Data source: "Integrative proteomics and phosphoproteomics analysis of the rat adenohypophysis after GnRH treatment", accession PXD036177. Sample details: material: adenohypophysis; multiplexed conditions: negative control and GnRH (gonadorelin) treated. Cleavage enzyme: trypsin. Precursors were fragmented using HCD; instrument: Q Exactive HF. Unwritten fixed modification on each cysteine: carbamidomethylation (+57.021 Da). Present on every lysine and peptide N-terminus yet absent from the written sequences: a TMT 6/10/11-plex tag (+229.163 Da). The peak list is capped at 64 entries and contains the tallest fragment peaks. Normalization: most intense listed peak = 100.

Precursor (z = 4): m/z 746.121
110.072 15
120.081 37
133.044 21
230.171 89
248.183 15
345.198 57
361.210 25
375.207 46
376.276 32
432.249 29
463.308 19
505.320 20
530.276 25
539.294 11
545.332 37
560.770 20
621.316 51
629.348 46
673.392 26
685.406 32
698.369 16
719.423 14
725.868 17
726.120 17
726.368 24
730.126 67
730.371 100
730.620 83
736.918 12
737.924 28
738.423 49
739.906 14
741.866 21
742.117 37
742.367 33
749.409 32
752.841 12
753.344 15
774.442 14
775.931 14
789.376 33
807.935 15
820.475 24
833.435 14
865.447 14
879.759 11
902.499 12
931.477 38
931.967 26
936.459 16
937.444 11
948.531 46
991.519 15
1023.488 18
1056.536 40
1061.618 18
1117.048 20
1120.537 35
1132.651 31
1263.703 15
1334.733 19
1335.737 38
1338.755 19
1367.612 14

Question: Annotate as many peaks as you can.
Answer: 376.28 y(1), 505.32 y(2), 749.41 y(4), 375.21 y(4)²⁺, 1120.54 y(7), 560.77 y(7)²⁺, 807.94 y(9)²⁺, 865.45 y(10)²⁺, 879.76 y(18)³⁺, 345.20 b(1), 530.28 b(3), 629.35 b(4), 789.38 b(5), 936.46 b(6), 1023.49 b(7), 1367.61 b(10), 752.84 b(11)²⁺, 931.48 b(12)²⁺, 621.32 b(12)³⁺, 1117.05 b(15)²⁺, 685.41 y(4)-CH4SO, 1056.54 y(7)-CH4SO, 775.93 y(9)-CH4SO²⁺, 730.13 prec-CH4SO⁴⁺, 741.87 prec-NH3⁴⁺, 110.07 Imm-H, 120.08 Imm-F, 133.04 Imm-C(cam), 230.17 tag ion, 730.37 prec-CH4SO⁴⁺ iso1, 730.62 prec-CH4SO⁴⁺ iso2, 742.12 prec-NH3⁴⁺ iso1, 742.37 prec-NH3⁴⁺ iso2, 753.34 b(11)²⁺ iso1

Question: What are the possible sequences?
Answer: N[Deamidated]GQVCFSTQDHKPCNPM[Oxidation]EK [0.85]; N[Deamidated]GQVCFSTQDHKPCNP[Oxidation]MEK [0.10]

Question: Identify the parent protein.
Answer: Protein phosphatase 1B (Ppm1b, P35815), residues 159 to 177.